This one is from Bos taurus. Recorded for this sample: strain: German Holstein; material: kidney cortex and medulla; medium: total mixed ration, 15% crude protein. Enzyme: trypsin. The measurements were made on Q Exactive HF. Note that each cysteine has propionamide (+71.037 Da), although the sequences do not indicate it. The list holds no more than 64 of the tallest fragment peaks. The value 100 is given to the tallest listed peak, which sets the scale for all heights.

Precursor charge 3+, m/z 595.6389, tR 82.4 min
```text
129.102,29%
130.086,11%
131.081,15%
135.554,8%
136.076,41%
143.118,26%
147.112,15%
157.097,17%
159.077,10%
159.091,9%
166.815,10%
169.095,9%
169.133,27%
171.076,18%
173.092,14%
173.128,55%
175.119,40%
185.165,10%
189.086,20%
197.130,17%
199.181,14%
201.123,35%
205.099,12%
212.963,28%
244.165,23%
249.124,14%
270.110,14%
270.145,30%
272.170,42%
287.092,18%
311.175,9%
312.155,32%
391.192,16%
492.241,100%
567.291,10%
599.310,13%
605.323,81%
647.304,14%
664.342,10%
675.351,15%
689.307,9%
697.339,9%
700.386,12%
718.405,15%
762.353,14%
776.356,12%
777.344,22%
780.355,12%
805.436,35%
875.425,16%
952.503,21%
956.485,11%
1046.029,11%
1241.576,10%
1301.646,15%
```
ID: TSVPVDSFFSLLTSER (99%)
PTMs: none
Calculated mass: 1783.8992 Da
Mass error: -2.4 ppm
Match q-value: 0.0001
Protein: Acyl-CoA dehydrogenase family member 10 (LOC511425, A0AAA9TJ26)
Residues: 181-196
Taxon: Bos taurus
Ions assigned:
y1 175.12
y3 391.19
y4 492.24
y5 605.32
y6 718.41
y7 805.44
y8 952.50
y11 1301.65
b2 189.09
b6 599.31
y6-H2O 700.39
b2-H2O 171.08
b3-H2O 270.15
internal PVD 312.16